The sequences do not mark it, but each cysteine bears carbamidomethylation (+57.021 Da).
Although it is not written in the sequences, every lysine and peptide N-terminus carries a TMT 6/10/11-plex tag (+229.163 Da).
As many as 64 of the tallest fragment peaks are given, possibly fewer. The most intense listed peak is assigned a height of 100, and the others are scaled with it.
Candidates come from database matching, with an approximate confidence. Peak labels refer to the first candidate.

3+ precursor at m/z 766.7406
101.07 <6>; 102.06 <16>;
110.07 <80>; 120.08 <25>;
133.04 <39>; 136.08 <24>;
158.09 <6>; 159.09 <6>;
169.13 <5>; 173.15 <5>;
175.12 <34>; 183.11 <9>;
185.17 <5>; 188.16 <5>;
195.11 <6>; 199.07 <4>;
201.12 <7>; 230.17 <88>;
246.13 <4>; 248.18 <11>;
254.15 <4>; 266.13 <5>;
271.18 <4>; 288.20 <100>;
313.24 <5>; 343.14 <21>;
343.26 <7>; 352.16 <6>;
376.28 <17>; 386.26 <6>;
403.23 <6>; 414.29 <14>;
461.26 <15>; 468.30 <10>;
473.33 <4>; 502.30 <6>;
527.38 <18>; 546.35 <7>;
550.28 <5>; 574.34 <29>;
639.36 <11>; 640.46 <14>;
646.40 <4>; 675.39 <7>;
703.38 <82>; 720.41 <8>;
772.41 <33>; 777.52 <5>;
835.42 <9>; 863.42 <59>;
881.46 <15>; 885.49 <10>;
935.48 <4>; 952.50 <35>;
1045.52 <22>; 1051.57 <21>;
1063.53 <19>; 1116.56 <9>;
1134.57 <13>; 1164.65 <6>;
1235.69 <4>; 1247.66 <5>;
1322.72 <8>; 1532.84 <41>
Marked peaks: y2 288.20, intact tag 230.17, b5 703.38, imm. H 110.07, b6 863.42, imm. C(cam) 133.04, y9 952.50, y1 175.12, b4 574.34, b8-H2O 1045.52, y10 1051.57, b8 1063.53, imm. E 102.06, y8 881.46, b3 461.26, b9 1134.57, y5 639.36, b9-H2O 1116.56, int. SL-H2O 183.11, a6 835.42, y13 1322.72, a5 675.39, int. SL 201.12, a4 546.35, y1-NH3 158.09, y11 1164.65, y4 502.30, int. HVD 352.16, y3 403.23, b10 1247.66, int. GAH 266.13, y12 1235.69, y9-NH3 935.48, y2-NH3 271.18
Best candidate: SGSLECISALVANGAHVDLR 0.99
Chemical formula: C94[13C]4H165N28[15N]O32S; Calculated monoisotopic mass: 2297.2001 Da; Precursor error: -0.0 ppm; Source protein: Ankyrin repeat domain-containing protein 10 (ANKRD10, Q9NXR5); Order not shown by the fragments: S1-S3, N13-A15

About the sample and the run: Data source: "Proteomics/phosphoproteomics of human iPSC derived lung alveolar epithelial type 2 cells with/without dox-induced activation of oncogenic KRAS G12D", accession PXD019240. The specimen is from Homo sapiens. The sample: strain: iPSC line with NKX2-1 GFP and SFTPC tdTomato reporters; material: iPSC-derived alveolar epithelial type 2 cells; genotype: doxycycline-inducible KRAS G12D in AAVS1; extract: whole proteome; tmt mix: doxycycline vs vehicle. Protease used: trypsin. Instrument used: Q Exactive HF-X. Fragment m/z values are singly charged equivalents where a charge could be assigned, and as recorded otherwise.